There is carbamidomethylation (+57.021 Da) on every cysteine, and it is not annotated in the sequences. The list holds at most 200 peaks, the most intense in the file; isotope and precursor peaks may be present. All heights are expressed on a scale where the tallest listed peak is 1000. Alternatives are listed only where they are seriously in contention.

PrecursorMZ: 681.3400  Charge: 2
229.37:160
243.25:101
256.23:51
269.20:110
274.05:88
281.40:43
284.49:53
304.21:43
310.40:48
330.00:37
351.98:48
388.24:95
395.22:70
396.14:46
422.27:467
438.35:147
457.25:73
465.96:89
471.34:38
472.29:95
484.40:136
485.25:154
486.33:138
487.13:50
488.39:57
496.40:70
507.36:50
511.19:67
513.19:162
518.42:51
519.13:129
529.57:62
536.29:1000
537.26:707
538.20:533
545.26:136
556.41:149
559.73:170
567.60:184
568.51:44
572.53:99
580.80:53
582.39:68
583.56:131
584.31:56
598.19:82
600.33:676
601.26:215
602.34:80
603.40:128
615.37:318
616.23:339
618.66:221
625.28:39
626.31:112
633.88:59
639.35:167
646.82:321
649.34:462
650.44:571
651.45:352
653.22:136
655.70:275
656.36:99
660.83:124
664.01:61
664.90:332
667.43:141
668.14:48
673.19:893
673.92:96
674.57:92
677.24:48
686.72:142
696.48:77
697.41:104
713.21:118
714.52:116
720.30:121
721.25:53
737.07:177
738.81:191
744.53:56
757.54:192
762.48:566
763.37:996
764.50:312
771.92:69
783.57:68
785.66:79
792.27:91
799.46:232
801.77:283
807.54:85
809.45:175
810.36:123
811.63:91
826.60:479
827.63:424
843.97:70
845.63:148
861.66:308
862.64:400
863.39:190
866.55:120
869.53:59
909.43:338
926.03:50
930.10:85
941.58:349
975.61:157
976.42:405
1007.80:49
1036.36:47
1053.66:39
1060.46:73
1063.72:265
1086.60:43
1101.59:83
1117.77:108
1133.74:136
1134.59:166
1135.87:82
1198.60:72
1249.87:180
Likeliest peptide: IDASNVLLNCDK (confidence 99%)
Calculated monoisotopic mass: 1360.6657 Da | Error: -0.2 ppm | Bond coverage: 7 of 11 | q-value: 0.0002 | Residues whose order the peaks leave open: I1-D2, A3-S4, C10-K12
Peak labels:
422.27 → y3
488.39 → y8^2
536.29 → y4
567.60 → y10^2
582.39 → b6-H2O
600.33 → b6
601.26 → b6+i
649.34 → y5
696.48 → b7-NH3
744.53 → y6-H2O
762.48 → y6
826.60 → b8
861.66 → y7
975.61 → y8
1133.74 → y10
1198.60 → b11-NH3

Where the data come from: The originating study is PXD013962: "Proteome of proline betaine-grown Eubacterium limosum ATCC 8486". Sample organism: Eubacterium limosum. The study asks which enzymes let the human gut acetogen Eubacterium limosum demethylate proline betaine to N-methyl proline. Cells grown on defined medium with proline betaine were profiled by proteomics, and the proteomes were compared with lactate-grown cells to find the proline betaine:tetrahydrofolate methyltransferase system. Recorded for this sample: strain: ATCC 8486; material: cells; medium: defined medium with 50 mM proline betaine; treatment: growth substrate proline betaine. Digestion of the proteins employed trypsin. MS instrument: Orbitrap Fusion. Fragment tolerance: 0.5 m/z.